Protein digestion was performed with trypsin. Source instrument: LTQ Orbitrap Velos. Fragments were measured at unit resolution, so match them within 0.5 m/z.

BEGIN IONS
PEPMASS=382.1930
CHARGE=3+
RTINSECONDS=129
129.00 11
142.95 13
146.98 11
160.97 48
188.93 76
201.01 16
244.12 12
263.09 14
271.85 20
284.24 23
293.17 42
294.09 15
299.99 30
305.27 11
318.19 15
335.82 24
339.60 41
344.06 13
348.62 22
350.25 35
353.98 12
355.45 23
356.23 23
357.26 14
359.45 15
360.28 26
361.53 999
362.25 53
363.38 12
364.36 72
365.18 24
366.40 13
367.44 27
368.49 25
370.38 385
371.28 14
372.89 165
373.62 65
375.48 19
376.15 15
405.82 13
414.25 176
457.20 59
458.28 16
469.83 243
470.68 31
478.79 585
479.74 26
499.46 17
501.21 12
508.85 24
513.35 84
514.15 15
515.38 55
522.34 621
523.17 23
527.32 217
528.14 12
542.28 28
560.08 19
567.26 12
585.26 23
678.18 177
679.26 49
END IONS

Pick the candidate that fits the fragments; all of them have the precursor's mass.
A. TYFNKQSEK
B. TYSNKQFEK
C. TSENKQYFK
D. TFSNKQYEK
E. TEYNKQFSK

C, TSENKQYFK.

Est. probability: 99%
Peaks accounted for:
457.20 y3
585.26 y4
293.17 y4^2
478.79 y7^2
522.34 y8^2
469.83 y7-H2O^2
513.35 y8-H2O^2
542.28 b5-H2O
414.25 y6^2 or b4-H2O
458.28 y3 M+1